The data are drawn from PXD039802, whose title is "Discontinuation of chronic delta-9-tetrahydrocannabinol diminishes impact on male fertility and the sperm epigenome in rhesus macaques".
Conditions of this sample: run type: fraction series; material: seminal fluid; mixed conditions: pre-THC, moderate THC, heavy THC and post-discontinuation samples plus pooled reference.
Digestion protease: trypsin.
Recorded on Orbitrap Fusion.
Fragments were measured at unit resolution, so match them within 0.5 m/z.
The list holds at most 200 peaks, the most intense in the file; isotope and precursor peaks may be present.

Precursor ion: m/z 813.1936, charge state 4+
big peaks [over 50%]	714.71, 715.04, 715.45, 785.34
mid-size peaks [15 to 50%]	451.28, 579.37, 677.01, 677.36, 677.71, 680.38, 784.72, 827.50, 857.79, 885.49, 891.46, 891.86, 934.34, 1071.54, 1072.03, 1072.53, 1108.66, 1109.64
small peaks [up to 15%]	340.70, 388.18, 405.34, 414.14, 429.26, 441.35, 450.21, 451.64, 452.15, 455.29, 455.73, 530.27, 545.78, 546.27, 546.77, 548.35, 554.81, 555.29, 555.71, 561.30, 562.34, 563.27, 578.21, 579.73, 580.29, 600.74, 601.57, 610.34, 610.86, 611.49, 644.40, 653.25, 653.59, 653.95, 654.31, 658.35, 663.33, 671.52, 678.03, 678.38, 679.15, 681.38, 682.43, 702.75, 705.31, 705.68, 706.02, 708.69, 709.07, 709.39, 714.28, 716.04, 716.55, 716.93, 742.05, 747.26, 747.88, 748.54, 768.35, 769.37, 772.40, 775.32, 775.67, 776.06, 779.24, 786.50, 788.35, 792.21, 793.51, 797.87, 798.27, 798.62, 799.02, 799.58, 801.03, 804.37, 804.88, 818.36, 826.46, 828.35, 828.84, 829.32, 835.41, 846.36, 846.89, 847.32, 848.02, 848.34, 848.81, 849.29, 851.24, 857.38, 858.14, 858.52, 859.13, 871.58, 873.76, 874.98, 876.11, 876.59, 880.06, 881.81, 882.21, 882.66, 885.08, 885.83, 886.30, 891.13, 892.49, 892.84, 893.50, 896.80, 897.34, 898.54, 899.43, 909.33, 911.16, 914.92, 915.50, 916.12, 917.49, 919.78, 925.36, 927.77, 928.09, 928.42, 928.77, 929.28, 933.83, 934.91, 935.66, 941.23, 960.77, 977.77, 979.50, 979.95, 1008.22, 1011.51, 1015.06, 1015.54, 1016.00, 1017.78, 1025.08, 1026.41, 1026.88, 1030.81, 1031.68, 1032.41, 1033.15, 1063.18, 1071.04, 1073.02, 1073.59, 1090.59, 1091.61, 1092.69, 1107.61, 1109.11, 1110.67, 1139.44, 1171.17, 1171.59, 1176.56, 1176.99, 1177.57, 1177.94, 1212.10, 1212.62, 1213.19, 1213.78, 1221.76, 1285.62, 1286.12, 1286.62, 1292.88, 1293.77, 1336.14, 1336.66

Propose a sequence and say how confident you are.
{"[+304.2071]-K[+304.2071]GDTFSC[+57.0215]MVGHEALPLAFTQK[+304.2071]": "99%"}

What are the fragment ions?
715.04 b14(3+) | 1108.66 y7 | 1072.03 b14(2+) | 677.36 b13(3+) | 680.38 y3 | 857.79 y13(2+) or b18(3+) | 579.37 y2 | 827.50 y4 | 451.28 y1 | 554.81 y7(2+) | 653.59 b12(3+) | 933.83 b20(3+) | 562.34 y2-NH3 | 898.54 y5 | 891.13 b19(3+) | 828.35 y4 13C | 1212.62 b17(2+) | 455.29 b3(2+) | 681.38 y3 13C | 1015.06 b13(2+) | 899.43 y5 13C | 1221.76 y8 | 563.27 y2-NH3 13C

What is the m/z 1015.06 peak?
m/z 1015.06, ion b13(2+), the first 13 residues (KGDTFSCMVGHEA), charge 2+.

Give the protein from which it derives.
Ig-like domain-containing protein (H9H2V9), residues 307 to 327 (shared; other genes: 1).

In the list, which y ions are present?
y1, y2, y3, y4, y5, y7 and y8.

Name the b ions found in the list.
b3, b12, b13, b14, b17, b19 and b20.